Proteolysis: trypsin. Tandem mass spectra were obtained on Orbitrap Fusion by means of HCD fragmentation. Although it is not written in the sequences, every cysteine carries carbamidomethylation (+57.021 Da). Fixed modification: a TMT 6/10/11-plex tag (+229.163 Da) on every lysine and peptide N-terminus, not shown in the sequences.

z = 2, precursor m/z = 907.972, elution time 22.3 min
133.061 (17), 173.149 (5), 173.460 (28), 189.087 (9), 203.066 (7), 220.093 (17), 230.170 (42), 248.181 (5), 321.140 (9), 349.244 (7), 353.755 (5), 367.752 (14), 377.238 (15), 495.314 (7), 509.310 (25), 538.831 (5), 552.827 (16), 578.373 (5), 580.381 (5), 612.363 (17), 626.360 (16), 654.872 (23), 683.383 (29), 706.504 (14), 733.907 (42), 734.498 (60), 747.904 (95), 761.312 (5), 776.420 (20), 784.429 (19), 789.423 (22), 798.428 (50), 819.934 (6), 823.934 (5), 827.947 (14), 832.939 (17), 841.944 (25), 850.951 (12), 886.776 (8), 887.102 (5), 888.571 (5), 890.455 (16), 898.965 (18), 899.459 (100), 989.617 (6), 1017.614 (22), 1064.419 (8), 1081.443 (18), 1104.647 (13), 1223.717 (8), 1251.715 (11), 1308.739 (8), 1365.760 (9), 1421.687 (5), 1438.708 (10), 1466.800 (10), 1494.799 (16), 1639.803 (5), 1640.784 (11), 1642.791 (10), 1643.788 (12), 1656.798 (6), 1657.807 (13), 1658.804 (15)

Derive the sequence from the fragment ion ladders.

Precursor (2+) at m/z 907.972: neutral mass 1813.929 Da.

y ladder, starting at 19.018 for water plus a proton, read from the C-terminus:
y1 133.061: +114.043 = N
y2 220.093: +87.032 = S
y3 321.140: +101.047 = T
y? 1081.443: +760.303 = a gap, left open
y? 1438.708: +357.265 = K(+229.16)
What is left from the last y ion to MH+: 376.23 = F with the terminal +229.16

b series | from N-terminus | start H+ (1.007):
b1 377.238: +376.231 = F with the terminal +229.16
b2 734.498: +357.260 = K(+229.16)
b4 888.571: +154.073 = a gap that could be G + P
b5 1017.614: +129.043 = E
b6 1104.647: +87.033 = S
b7 1251.715: +147.068 = F
b8 1308.739: +57.024 = G
b9 1365.760: +57.021 = G
b10 1494.799: +129.039 = E
The last b ion falls 302.13 short of MH+ minus water, which corresponds to a gap, left open

So far the sequence reads FK[154.073 Da]ESFGGETSN, with masses in place of the unread parts.

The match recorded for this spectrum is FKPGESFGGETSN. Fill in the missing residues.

- PG: calculated 154.074, observed 154.073
Whole peptide: calculated 1813.925 Da, measured 1813.929.

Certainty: near certain
Matched peaks:
m/z 899.459: precursor-NH3(2+)
m/z 747.904: b10(2+)
m/z 734.498: b2
m/z 798.428: b11(2+)
m/z 230.170: whole tag
m/z 683.383: b9(2+)
m/z 841.944: b12(2+)
m/z 654.872: b8(2+)
m/z 1017.614: b5
m/z 789.423: b11-H2O(2+)
m/z 898.965: precursor-H2O(2+)
m/z 1081.443: y11
m/z 832.939: b12-H2O(2+)
m/z 220.093: y2
m/z 133.061: y1
m/z 1494.799: b10
m/z 552.827: b6(2+)
m/z 626.360: b7(2+)
m/z 377.238: b1
m/z 706.504: a2
m/z 1104.647: b6
m/z 1251.715: b7
m/z 1438.708: y12
m/z 1466.800: a10
m/z 1365.760: b9
m/z 189.087: internal TS
m/z 321.140: y3
m/z 1308.739: b8
m/z 1223.717: a7
m/z 1064.419: y11-NH3
m/z 349.244: a1
m/z 203.066: y2-NH3
m/z 989.617: a5
m/z 1421.687: y12-NH3
m/z 888.571: b4